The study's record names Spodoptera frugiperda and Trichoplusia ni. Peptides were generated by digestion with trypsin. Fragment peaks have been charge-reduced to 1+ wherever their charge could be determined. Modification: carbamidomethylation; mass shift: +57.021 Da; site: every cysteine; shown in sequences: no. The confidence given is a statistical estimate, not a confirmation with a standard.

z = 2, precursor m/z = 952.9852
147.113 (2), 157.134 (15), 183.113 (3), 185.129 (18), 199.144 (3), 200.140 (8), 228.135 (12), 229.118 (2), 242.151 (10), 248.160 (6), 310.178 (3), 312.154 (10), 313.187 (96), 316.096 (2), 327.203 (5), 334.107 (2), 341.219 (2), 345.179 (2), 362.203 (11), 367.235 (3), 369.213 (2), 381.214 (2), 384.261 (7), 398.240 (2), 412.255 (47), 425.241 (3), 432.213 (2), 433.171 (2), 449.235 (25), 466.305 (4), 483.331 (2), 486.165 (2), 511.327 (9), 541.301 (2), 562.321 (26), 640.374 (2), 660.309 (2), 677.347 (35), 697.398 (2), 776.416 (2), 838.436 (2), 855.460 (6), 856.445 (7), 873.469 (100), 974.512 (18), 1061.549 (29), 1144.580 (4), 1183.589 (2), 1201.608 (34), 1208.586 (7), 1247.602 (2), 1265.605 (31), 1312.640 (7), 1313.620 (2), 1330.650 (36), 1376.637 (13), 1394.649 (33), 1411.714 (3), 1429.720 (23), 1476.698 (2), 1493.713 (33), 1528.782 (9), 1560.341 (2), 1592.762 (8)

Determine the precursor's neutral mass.
1903.956 Da, calculated as (m/z − 1.00728) × 2.

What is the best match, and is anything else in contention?
ALQVVEGM[+15.9949]STPVDLSNTK
How sure: 99%
Could also be: nothing close

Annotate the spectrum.
- y8, 873.47
- b3, 313.19
- b4, 412.26
- y13-CH4SO, 1330.65
- y6, 677.35
- y12-CH4SO, 1201.61
- y13, 1394.65
- y14, 1493.71
- y12, 1265.61
- y10, 1061.55
- y5, 562.32
- y4, 449.24
- y14-CH4SO, 1429.72
- y9, 974.51
- b2, 185.13
- a2, 157.13
- y13-H2O, 1376.64
- internal QV, 228.14
- y3, 362.20
- internal LQ, 242.15
- internal PVD, 312.15
- y15-CH4SO, 1528.78
- b5, 511.33
- internal QV-CO, 200.14
- y8-NH3, 856.45
- a4, 384.26
- y11, 1208.59
- y8-H2O, 855.46
- y2, 248.16
- internal QVV, 327.20
- y11-CH4SO, 1144.58
- internal PVDL, 425.24
- internal VV, 199.14
- a5, 483.33
- internal LQV, 341.22
- internal EGM[+15.9949]-H2O, 316.10
- y14-NH3, 1476.70
- y12-H2O, 1247.60
- internal VE, 229.12
- y1, 147.11
- b6, 640.37
- y3-NH3, 345.18
- y7, 776.42
- y4-NH3, 432.21
- internal EGM[+15.9949], 334.11

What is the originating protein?
T-complex protein 1 subunit delta (LOC113497142, A0A7E5VVN0, Trichoplusia ni), residues 137 to 154.

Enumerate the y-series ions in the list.
y1, y2, y3, y4, y5, y6, y7, y8, y9, y10, y11, y12, y13 and y14.